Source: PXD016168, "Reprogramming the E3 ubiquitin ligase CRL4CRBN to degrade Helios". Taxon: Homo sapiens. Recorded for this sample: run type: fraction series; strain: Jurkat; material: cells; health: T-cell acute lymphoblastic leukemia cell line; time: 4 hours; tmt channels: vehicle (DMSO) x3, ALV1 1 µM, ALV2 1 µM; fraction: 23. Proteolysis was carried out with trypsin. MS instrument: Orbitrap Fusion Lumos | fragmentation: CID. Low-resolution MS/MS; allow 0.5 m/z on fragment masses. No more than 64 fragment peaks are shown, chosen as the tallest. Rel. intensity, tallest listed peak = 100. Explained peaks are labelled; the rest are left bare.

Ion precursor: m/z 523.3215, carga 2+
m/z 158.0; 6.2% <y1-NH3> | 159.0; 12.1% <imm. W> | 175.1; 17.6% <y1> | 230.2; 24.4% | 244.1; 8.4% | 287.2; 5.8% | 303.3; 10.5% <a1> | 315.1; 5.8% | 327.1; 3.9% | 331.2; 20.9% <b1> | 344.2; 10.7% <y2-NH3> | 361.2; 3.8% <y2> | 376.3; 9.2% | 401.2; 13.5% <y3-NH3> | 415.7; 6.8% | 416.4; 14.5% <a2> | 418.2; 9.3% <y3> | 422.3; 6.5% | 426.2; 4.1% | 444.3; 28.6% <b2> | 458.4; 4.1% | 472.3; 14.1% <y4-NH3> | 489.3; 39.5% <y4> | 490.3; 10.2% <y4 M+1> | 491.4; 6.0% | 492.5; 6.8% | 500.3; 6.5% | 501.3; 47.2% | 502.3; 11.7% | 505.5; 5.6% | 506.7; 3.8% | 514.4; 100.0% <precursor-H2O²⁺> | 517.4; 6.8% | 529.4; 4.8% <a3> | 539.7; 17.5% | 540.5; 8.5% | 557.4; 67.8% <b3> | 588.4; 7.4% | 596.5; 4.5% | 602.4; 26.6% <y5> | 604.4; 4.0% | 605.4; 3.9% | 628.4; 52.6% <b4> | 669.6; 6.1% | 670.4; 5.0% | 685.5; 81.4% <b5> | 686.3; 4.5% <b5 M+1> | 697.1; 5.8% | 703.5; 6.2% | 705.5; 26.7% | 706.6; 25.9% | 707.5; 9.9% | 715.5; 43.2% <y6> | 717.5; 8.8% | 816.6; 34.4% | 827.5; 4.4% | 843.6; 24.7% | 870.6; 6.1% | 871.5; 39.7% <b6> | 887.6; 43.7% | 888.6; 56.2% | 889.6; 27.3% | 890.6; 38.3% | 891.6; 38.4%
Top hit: [TMT6plex]-TIIAGWR (99%)
PTMs: a TMT 6/10/11-plex tag on the N-terminus | Molecular formula: C46[13C]4H81N12[15N]O11 | Mass error: +0.1 ppm | Backbone bonds with an ion: 6 of 6 | Protein match: T-complex protein 1 subunit beta (CCT2, P78371) | Location: 125-131 | Species: Homo sapiens | Measured neutral mass: 1044.628 Da | Specificity: one end was not made by the enzyme | Order not fixed by the main ion series: none